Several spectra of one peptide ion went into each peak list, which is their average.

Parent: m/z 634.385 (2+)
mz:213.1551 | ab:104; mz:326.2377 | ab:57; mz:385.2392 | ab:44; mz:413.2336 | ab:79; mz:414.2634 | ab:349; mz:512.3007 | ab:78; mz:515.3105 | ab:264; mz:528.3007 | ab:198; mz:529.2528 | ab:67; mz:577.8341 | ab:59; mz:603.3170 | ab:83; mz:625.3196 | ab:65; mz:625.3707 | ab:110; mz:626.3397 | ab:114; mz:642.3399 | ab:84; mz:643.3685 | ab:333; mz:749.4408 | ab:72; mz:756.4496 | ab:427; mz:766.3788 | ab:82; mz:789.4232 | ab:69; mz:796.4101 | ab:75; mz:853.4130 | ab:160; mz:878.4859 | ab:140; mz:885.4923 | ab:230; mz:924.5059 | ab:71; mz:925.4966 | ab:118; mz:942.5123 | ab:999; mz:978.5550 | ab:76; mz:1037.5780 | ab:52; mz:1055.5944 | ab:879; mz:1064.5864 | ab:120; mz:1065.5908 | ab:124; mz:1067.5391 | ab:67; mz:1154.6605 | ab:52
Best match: LVLGELQTPAVK (very strong, 99%)
Formula: C58H102N14O17
Theoretical neutral mass: 1266.7547 Da
Share of listed intensity explained: 74%
Backbone bonds with an ion: 8 of 11
Fragment annotation:
mz:213.1551 | ab:104 | annotation:b2; mz:326.2377 | ab:57 | annotation:b3; mz:385.2392 | ab:44 | annotation:unknown; mz:413.2336 | ab:79 | annotation:int(LGEL); mz:414.2634 | ab:349 | annotation:y4; mz:512.3007 | ab:78 | annotation:b5; mz:515.3105 | ab:264 | annotation:y5; mz:528.3007 | ab:198 | annotation:y10²⁺; mz:529.2528 | ab:67 | annotation:unknown; mz:577.8341 | ab:59 | annotation:y11²⁺; mz:603.3170 | ab:83 | annotation:unknown; mz:625.3196 | ab:65 | annotation:unknown; mz:625.3707 | ab:110 | annotation:unknown; mz:626.3397 | ab:114 | annotation:y6-NH3; mz:642.3399 | ab:84 | annotation:unknown; mz:643.3685 | ab:333 | annotation:y6; mz:749.4408 | ab:72 | annotation:unknown; mz:756.4496 | ab:427 | annotation:y7; mz:766.3788 | ab:82 | annotation:unknown; mz:789.4232 | ab:69 | annotation:unknown; mz:796.4101 | ab:75 | annotation:unknown; mz:853.4130 | ab:160 | annotation:unknown; mz:878.4859 | ab:140 | annotation:unknown; mz:885.4923 | ab:230 | annotation:y8; mz:924.5059 | ab:71 | annotation:y9-H2O; mz:925.4966 | ab:118 | annotation:unknown; mz:942.5123 | ab:999 | annotation:y9; mz:978.5550 | ab:76 | annotation:unknown; mz:1037.5780 | ab:52 | annotation:y10-H2O; mz:1055.5944 | ab:879 | annotation:y10; mz:1064.5864 | ab:120 | annotation:unknown; mz:1065.5908 | ab:124 | annotation:unknown; mz:1067.5391 | ab:67 | annotation:unknown; mz:1154.6605 | ab:52 | annotation:y11

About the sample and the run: Sample source (organism): Zea mays. Fragmentation: CID.